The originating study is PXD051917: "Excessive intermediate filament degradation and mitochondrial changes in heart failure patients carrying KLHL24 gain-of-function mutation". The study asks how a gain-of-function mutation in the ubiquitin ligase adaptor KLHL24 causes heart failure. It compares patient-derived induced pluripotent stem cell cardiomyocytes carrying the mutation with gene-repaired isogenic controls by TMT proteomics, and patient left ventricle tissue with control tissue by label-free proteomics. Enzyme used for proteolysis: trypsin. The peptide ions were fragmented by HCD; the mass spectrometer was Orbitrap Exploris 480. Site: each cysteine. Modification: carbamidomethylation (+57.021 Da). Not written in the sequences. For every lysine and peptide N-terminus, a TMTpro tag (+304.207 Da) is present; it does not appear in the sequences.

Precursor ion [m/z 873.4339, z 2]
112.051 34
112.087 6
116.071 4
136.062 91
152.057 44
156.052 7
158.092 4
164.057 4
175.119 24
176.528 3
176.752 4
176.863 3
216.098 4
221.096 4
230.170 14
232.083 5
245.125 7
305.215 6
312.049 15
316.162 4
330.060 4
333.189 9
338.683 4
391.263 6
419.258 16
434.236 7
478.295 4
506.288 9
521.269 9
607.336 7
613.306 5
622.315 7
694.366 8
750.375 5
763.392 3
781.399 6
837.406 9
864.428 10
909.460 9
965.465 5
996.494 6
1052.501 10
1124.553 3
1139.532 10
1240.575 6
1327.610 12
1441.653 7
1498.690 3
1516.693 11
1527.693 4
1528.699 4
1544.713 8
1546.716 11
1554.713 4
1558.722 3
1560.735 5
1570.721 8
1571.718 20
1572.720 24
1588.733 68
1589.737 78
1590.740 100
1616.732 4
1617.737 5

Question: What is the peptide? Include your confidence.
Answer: NSTSSQSQTSTASR (almost certain, 99%)

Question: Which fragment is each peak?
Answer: 175.119: y1, 333.189: y3, 434.236: y4, 521.269: y5, 622.315: y6, 750.375: y7, 837.406: y8, 965.465: y9, 1052.501: y10, 1139.532: y11, 1240.575: y12, 1327.610: y13, 419.258: b1, 506.288: b2, 607.336: b3, 694.366: b4, 781.399: b5, 909.460: b6, 996.494: b7, 1124.553: b8, 158.092: y1-NH3, 245.125: y2-NH3, 316.162: y3-NH3, 763.392: b5-H2O, 1554.713: b13-NH3, 391.263: a1, 478.295: a2, 864.428: prec-H2O^2, 112.087: Imm-R-NH3, 305.215: whole tag

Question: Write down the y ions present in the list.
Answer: y1, y3, y4, y5, y6, y7, y8, y9, y10, y11, y12 and y13.